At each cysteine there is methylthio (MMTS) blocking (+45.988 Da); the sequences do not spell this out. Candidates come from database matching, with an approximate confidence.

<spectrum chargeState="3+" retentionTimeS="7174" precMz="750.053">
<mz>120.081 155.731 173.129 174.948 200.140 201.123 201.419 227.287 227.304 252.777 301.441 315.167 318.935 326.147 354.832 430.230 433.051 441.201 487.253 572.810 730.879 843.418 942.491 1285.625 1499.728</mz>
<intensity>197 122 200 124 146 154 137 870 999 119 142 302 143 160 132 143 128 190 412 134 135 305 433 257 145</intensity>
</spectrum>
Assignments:
ion	m/z
a_2	173.129
b_2	201.123
b_3	315.167
int(PNN)	326.147
y_4	430.230
int(PLDD)	441.201
y_5	487.253
y_8	843.418
y_9	942.491
y_12	1285.625
Peptide: SLNLPNNPLDDIVDQLGGPEK - 90%
Modifications: none
Molecular formula: C97H158N26O35
Calculated monoisotopic mass: 2247.1383 Da
Intensity explained: 41%
Measured neutral mass: 2247.137 Da
Order taken from the database: S1-L2, L4-L9, D10-I12, D14-L16, G18-K21

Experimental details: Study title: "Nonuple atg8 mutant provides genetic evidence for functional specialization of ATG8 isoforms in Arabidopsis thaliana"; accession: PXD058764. The material is from Arabidopsis thaliana. Recorded for this sample: strain: Col-0; material: seedlings, 7-day-old; extract: streptavidin pull-down of biotinylated proteins, on-bead trypsin digest. The digest was prepared with trypsin. Acquired on Orbitrap Exploris 480 with HCD.